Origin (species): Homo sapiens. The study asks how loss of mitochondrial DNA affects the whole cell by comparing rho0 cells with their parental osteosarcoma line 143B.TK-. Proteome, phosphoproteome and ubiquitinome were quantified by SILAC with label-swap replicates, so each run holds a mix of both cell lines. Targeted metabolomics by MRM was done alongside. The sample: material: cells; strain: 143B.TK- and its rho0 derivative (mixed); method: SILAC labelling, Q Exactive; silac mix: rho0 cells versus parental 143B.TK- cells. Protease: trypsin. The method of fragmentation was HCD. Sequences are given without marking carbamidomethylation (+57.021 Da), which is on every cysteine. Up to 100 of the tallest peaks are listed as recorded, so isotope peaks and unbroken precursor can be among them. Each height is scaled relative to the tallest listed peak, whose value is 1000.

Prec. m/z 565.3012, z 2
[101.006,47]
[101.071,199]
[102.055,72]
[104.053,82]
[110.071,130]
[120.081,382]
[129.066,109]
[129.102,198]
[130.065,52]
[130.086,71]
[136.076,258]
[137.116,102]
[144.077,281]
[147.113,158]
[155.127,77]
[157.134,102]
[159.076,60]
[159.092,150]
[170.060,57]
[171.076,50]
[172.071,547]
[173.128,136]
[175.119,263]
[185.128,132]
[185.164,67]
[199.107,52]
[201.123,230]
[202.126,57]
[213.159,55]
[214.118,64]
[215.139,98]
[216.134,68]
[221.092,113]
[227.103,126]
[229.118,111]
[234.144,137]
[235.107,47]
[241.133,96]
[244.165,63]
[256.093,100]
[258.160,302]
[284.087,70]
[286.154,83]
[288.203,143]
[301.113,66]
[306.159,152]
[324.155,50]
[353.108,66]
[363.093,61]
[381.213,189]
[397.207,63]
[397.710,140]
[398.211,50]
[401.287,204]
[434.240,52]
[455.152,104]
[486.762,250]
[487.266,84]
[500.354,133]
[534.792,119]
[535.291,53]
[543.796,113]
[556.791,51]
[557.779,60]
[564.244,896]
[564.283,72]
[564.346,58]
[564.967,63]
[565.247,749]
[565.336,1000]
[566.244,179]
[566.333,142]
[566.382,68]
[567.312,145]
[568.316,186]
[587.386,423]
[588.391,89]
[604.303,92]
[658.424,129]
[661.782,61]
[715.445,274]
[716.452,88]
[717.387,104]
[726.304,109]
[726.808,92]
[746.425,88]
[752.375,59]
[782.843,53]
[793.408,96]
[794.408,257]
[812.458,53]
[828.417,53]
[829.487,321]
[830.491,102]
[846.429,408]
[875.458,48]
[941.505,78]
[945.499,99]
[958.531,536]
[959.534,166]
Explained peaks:
175.119,y(1) +R
288.203,y(2) +L
401.287,y(3) +I
500.354,y(4) +V
587.386,y(5) +S
658.424,y(6) +A
715.445,y(7) +G
829.487,y(8) +N
958.531,y(9) +E
172.071,b(1) +[Carbamyl]-Q
301.113,b(2) +E
812.458,y(8)-17
941.505,y(9)-17
284.087,b(2)-17
455.152,b(4)-17
144.077,a(1)
556.791,p-17^2+
101.071,imm(Q)
102.055,imm(E)
588.391,y(5) M+1
716.452,y(7) M+1
830.491,y(8) M+1
959.534,y(9) M+1
What it could be:
1. [Carbamyl]-QENGASVILR (confident, 99%)
PTMs: carbamylation on the N-terminus | Molecular formula: C46H80N16O17 | From protein: Elongation factor 1-delta (EEF1D, P29692) | Location: 39-48 | Protein's organism: Homo sapiens